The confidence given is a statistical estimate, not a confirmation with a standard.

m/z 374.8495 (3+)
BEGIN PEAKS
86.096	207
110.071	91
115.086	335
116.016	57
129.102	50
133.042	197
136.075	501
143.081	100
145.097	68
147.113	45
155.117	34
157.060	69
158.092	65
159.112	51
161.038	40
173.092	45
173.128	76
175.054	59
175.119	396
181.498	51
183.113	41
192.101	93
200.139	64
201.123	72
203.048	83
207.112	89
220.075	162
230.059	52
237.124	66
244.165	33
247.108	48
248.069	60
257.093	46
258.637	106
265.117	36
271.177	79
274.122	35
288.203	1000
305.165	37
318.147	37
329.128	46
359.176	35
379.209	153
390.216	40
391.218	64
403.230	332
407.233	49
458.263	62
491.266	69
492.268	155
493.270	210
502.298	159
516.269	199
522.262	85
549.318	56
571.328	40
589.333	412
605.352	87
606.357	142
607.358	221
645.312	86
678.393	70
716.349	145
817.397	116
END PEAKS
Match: AAYTAEHGFR (confidence 99%)
PTMs: none
Formula: C50H71N15O15
Calculated monoisotopic mass: 1121.5254 Da
Precursor error: +1.1 ppm
Matched intensity: 30%
Backbone bonds with an ion: 7 of 9
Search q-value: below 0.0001
Source protein: Transmembrane protein (TGME49_241240, S8GFM4)
Species: Toxoplasma gondii
Residues whose order the peaks leave open: G8-F9
Peak annotations: imm Y at 136.075, y1 at 175.119, a2 at 115.086, y4 at 516.269, y3 at 379.209, y6 at 716.349, y7 at 817.397, y4++ at 258.637, b2 at 143.081, imm H at 110.071, y5 at 645.312, y1-NH3 at 158.092, y2-NH3 at 305.165

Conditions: The sample derives from Toxoplasma gondii ME49. Conditions of this sample: strain: ME49; extract: in-gel tryptic digest. Digestion was done with trypsin. Instrument of acquisition: Orbitrap Eclipse.